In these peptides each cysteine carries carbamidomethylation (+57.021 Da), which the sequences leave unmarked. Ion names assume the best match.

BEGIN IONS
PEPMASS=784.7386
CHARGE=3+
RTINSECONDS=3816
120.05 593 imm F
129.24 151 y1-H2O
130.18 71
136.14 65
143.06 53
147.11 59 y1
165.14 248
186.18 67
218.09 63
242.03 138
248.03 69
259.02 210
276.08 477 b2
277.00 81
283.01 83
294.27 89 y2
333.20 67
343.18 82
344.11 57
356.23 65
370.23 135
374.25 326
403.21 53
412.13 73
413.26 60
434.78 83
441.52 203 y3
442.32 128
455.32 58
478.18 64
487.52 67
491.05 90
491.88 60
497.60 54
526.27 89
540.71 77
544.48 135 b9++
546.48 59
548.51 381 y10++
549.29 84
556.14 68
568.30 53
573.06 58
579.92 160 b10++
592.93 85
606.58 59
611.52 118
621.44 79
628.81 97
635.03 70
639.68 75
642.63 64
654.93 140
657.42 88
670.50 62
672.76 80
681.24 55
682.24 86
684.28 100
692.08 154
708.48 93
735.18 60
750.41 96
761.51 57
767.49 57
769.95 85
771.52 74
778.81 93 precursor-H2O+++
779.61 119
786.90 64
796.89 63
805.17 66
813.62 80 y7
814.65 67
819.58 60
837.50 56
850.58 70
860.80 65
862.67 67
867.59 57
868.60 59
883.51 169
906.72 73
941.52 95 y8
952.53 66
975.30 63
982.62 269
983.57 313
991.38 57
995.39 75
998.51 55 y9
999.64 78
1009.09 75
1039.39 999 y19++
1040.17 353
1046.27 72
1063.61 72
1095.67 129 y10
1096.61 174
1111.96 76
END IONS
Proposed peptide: FQPEQSRVDAVPGQTATVFFK
Estimated confidence: almost certain
Not ruled out: none found
Modified residues: none
Precursor error: +1.3 ppm
Explained intensity: 32%
Cleavages seen: 10 of 20
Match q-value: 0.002
Neutral mass: 2351.194 Da

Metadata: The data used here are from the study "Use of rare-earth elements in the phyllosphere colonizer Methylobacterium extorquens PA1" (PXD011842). Taxonomy: Methylorubrum extorquens PA1. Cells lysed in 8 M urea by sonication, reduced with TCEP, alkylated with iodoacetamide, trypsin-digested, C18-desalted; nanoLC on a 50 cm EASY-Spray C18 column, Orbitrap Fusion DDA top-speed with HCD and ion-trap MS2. Sample details: strain: PA1; material: bacterial cells. Digestion enzyme: trypsin. Instrument: Orbitrap Fusion (fragmentation by HCD). Fragments were measured at unit resolution, so match them within 0.5 m/z.